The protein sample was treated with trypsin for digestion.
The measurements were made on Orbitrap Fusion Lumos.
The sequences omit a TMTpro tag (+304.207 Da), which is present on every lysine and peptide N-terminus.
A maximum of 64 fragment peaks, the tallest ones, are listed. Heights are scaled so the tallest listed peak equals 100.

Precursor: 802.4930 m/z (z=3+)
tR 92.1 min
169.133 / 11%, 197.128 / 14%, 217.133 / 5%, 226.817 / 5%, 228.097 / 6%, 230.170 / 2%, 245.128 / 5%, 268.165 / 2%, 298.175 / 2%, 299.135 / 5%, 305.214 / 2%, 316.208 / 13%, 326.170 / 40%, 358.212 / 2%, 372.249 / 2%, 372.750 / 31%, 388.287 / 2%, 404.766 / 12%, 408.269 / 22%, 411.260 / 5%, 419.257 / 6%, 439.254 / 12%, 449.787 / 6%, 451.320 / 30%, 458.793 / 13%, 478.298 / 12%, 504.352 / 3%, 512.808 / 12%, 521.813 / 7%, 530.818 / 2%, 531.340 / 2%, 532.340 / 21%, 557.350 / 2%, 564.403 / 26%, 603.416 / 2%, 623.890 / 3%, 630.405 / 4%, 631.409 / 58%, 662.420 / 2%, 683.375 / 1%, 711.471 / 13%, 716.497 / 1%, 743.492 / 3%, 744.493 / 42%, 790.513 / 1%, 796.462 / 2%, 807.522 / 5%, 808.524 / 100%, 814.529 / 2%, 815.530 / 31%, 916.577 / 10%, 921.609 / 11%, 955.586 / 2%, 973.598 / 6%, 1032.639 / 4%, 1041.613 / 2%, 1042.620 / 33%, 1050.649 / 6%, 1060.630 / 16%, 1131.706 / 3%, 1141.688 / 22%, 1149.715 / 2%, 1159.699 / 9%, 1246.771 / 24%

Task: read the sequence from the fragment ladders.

The precursor sits at m/z 802.4930 with charge 3+, so the neutral mass is 2404.457 Da.

Take water plus a proton (19.018) as the start and read the y series from the C-terminus:
y1 451.320: +432.302 = K(+304.21)
y2 564.403: +113.083 = L/I
y3 711.471: +147.068 = F
y4 808.524: +97.053 = P
y5 921.609: +113.085 = L/I
y6 1050.649: +129.040 = E
y7 1149.715: +99.066 = V
y8 1246.771: +97.056 = P
The gap from the last y ion to the whole peptide (MH+) is 1158.69, which corresponds to an unassigned stretch

b ions: N-terminus first, starting mass one proton (1.007):
b1 419.257: +418.250 = N with the terminal +304.21
b2 532.340: +113.083 = L/I
b3 631.409: +99.069 = V
b4 744.493: +113.084 = L/I
b5 815.530: +71.037 = A
b6 916.577: +101.047 = T
b7 973.598: +57.021 = G
b8 1060.630: +87.032 = S
b9 1159.699: +99.069 = V

The peptide assignment is NIVIATGSVPVELPFLK, for which the calculated mass is 2404.459 Da. These steps cannot tell L from I.

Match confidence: 99%
Annotated peaks:
- 169.133: int(VP-CO)
- 197.128: int(VP)
- 217.133: int(PF-CO)
- 245.128: int(PF)
- 305.214: cleaved tag
- 326.170: int(PVE)
- 358.212: int(LPF)
- 404.766: y4++
- 419.257: b1
- 439.254: int(PVEL)
- 451.320: y1
- 532.340: b2
- 564.403: y2
- 603.416: a3
- 623.890: y8++
- 631.409: b3
- 683.375: int(PVELPF)
- 711.471: y3
- 716.497: a4
- 744.493: b4
- 790.513: y4-H2O
- 808.524: y4
- 815.530: b5
- 916.577: b6
- 921.609: y5
- 955.586: b7-H2O
- 973.598: b7
- 1032.639: y6-H2O
- 1042.620: b8-H2O
- 1050.649: y6
- 1060.630: b8
- 1131.706: y7-H2O
- 1141.688: b9-H2O
- 1149.715: y7
- 1159.699: b9
- 1246.771: y8